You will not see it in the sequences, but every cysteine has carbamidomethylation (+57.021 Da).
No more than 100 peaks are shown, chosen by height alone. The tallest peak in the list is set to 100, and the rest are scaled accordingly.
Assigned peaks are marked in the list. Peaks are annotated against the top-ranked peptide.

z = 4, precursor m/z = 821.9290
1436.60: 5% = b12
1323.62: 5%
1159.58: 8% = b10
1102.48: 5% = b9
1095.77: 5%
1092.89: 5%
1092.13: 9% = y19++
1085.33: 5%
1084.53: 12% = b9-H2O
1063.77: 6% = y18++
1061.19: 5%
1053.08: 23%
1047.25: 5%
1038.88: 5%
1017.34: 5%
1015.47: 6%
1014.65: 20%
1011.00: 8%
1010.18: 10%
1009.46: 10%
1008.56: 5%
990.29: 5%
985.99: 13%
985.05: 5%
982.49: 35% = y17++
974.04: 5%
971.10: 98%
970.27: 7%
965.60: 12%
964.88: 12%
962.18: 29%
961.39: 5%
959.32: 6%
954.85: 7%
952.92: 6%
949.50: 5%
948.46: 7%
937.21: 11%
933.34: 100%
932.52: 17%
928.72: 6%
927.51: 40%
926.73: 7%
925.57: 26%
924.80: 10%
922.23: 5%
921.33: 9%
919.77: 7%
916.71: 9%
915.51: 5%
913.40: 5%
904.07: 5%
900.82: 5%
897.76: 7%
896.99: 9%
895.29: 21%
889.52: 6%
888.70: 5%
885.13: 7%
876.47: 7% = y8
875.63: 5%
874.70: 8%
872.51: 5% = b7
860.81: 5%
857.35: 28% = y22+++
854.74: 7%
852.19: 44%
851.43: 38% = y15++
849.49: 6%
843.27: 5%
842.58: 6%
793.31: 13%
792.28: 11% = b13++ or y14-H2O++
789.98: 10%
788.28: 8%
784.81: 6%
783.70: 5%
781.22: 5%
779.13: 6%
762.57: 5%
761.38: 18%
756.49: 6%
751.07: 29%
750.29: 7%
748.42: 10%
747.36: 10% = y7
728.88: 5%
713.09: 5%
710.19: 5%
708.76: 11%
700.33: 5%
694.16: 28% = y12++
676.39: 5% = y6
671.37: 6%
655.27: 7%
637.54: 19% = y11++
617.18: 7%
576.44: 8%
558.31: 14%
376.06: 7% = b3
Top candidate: (ac)-SDMINIRETGYNFTTILKRLEAATSRLE
Reliability: very strong
Close rivals: n/a
Theoretical neutral mass: 3283.6871 Da
Precursor mass error: -0.1 ppm
Species: Schizosaccharomyces pombe

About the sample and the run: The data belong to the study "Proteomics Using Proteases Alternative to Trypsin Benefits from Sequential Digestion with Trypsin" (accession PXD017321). Species of origin: Schizosaccharomyces pombe OY26. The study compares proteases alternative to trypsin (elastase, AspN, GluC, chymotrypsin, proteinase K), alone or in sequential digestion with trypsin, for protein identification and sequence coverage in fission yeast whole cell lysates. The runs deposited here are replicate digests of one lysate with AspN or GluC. Sample conditions: strain: oy26; material: whole cell lysate; extract: in-gel digest with AspN. Proteins were digested with Asp-N. Instrument and fragmentation method: LTQ Orbitrap Elite, CID. The fragment scans are low resolution (about ±0.5 m/z).